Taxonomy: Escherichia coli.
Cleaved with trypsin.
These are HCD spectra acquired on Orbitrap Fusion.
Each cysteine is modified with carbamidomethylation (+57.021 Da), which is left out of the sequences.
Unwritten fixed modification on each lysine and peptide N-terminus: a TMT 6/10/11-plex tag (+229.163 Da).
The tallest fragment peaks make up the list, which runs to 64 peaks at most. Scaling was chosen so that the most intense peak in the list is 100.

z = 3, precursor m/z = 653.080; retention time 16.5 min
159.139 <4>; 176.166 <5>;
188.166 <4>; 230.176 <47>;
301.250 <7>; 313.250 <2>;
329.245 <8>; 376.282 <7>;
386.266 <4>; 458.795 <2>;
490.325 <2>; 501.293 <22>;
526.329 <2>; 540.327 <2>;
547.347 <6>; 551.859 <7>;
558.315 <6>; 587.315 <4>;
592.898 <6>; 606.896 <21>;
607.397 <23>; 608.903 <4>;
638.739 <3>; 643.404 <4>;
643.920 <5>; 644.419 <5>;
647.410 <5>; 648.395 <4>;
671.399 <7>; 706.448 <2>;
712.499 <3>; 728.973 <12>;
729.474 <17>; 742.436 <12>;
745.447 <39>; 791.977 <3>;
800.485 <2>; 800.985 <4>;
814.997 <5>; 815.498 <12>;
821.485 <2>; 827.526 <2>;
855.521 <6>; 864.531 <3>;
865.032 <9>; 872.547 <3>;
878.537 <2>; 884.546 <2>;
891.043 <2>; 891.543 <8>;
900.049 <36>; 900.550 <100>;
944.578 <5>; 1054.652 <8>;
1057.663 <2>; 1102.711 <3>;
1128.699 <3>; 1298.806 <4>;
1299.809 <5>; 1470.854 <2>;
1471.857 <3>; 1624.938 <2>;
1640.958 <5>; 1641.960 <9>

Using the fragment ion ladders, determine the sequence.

Charge 3+ and m/z 653.080 put the neutral mass of the precursor at 1956.218 Da.

The y ions, taken from the C-terminus, build up from water plus a proton (19.018):
y1 376.282: +357.264 = K(+229.16)
y2 490.325: +114.043 = N
y3 547.347: +57.022 = G
y4 648.395: +101.048 = T
y5 745.447: +97.052 = P
y6 1102.711: +357.264 = K(+229.16)
Step from the final y ion to the whole peptide (MH+): 854.51 = a stretch of undetermined residues

b-ion ladder, read starting at the N-terminus, from a single proton (1.007):
b1 329.245: +328.238 = V with the terminal +229.16
b2 386.266: +57.021 = G
b3 501.293: +115.027 = D
b4 558.315: +57.022 = G
b5 671.399: +113.084 = L/I
b6 742.436: +71.037 = A
b7 855.521: +113.085 = L/I

VGDGIAIKPTGNK, calculated mass 1956.198 Da, is the peptide that was matched. Note that the steps do not separate L from I.

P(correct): 0.99
Assigned peaks:
mz,ion
745.447,y5
607.397,b8++ M+1
501.293,b3
606.896,b8++
729.474,y10++ M+1
742.436,b6
728.973,y10++
329.245,b1
301.250,a1
671.399,b5
376.282,y1
551.859,y6++
547.347,y3
855.521,b7
558.315,b4
644.419,y8++ M+1
647.410,parent-NH3+++
814.997,y12++
643.920,y8++
386.266,b2
648.395,y4
643.404,a5
1102.711,y6
490.325,y2
827.526,a7